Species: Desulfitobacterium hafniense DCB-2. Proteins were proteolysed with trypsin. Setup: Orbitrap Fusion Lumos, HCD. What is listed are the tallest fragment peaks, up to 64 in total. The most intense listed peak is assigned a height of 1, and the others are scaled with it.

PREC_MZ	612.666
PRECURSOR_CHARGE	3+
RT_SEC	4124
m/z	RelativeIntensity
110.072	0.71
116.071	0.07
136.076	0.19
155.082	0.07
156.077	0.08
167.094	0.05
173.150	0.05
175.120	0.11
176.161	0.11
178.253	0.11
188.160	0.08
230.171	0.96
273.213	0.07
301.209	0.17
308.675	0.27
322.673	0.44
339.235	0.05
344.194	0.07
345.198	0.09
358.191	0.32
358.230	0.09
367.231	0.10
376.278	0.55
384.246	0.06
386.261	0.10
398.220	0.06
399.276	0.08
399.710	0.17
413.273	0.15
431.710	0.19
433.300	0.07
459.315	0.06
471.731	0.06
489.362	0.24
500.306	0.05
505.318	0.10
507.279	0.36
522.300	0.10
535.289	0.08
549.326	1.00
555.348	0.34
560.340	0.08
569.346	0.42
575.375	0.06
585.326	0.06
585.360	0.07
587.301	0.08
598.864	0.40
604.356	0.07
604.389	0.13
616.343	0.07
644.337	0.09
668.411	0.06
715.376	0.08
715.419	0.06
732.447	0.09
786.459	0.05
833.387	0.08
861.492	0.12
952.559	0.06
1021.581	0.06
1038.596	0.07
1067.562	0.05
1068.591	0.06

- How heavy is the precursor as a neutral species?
  1834.976 Da. Working: subtract the proton mass 1.00728 from the m/z, then multiply by 3.

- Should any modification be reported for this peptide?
  Yes, list a TMT 6/10/11-plex tag on the N-terminus, oxidation on M6 and a TMT 6/10/11-plex tag on K12.

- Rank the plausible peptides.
  [+229.1629]-YGGHAM[+15.9949]LEQDLK[+229.1629], near certain, 99%

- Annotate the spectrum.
  376.278 y1 +K[+229.1629]
489.362 y2 +L
604.389 y3 +D
732.447 y4 +Q
861.492 y5 +E
507.279 b3 +[+229.1629]-YGG
644.337 b4 +H
322.673 b4^2+
715.376 b5 +A
358.191 b5^2+
431.710 b6^2+ +M[+15.9949]
715.419 y4-NH3
616.343 a4
110.072 imm. H
136.076 imm. Y
230.171 cleaved tag

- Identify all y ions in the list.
  y1, y2, y3, y4 and y5.

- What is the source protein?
  Acetylglutamate kinase (argB, B8FWU9), residues 33 to 44.

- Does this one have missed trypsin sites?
  Zero missed sites.

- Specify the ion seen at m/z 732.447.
  The peak at m/z 732.447 belongs to y4, i.e. the last 4 residues (QDLK), charge 1+.